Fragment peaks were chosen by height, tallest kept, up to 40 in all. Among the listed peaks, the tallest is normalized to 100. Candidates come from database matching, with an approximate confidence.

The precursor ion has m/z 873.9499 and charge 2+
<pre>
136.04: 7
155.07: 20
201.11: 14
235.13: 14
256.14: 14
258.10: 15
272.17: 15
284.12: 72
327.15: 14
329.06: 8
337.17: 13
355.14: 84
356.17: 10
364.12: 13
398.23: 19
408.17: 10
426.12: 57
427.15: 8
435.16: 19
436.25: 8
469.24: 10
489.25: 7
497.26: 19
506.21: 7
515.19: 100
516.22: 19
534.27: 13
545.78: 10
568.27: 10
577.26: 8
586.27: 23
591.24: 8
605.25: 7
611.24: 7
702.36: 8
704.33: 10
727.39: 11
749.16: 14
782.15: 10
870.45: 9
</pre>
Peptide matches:
* YAEAVGLTTLAAAPGEAAA, 0.90
Modifications: none | Explained intensity: 33% | Backbone bonds with an ion: 8 of 18 | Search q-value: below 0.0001 | Protein: Gas vesicle protein A (gvpA, Q112M8) | Neutral mass: 1745.885 Da | Order not shown by the fragments: Y1-A2, T8-A12, P14-A19
Peak identities: {"515.19": "y6", "586.27": "y7", "235.13": "b2", "364.12": "b3", "435.16": "b4", "534.27": "b5", "591.24": "b6", "704.33": "b7", "497.26": "y6-H2O", "568.27": "y7-H2O", "506.21": "a5", "436.25": "b4 13C"}

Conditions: The origin of the sample is Trichodesmium erythraeum IMS101. Recorded for this sample: strain: IMS101. The peptides result from digestion with trypsin. For these measurements the instrument was Orbitrap Fusion. Fragment m/z values are accurate only to about 0.5.